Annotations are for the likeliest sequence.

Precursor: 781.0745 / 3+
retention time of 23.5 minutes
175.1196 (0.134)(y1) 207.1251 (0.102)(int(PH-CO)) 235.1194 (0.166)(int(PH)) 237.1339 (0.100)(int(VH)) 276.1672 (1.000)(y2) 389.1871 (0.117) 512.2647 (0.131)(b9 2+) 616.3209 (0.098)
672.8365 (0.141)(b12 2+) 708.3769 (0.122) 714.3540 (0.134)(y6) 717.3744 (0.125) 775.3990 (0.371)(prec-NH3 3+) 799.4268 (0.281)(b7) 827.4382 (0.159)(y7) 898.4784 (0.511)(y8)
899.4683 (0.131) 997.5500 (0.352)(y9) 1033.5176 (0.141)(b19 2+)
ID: LDRDSLVHSSPHVALSHVDTR (0.90)
Mods: none
Calculated monoisotopic mass: 2340.1935 Da
Cleavages seen: 8 of 20

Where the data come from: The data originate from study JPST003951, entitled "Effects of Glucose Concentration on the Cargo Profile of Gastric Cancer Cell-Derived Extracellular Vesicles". The biological material was derived from Mus musculus. Sample details: strain: GAN-KP gastric cancer cells; material: extracellular vesicles from conditioned medium. enzyme=trypsin. Spectra from Q Exactive.